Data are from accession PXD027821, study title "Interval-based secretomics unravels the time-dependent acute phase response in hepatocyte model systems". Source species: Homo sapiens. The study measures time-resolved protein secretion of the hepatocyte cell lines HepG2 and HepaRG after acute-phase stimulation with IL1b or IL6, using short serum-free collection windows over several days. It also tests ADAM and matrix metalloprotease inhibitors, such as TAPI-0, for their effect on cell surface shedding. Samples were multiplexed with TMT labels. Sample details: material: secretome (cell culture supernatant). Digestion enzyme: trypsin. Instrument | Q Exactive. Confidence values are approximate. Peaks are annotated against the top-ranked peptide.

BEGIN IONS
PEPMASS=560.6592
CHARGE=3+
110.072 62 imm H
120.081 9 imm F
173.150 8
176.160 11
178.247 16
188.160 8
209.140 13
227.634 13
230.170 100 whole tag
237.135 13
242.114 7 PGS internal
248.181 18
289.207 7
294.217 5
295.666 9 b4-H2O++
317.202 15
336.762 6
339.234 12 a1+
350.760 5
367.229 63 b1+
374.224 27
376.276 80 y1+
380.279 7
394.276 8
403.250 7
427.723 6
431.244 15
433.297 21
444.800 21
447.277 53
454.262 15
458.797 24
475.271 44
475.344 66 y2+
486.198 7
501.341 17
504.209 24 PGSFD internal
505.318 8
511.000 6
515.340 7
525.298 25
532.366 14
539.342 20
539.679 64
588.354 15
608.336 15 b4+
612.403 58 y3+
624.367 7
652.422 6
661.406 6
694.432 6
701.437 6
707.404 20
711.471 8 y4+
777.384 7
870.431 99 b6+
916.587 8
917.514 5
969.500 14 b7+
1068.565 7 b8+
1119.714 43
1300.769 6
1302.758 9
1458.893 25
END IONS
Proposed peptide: [+229.1629]-HPGSFDVVHVK[+229.1629], probability 0.99
Formula: C72[13C]8H124N18[15N]2O19
Calculated mass: 1678.9561 Da
Precursor mass error: -0.2 ppm
Backbone bonds with an ion: 7 of 10
Neutral mass: 1678.956 Da
Residues the ladder does not order: P2-S4, F5-D6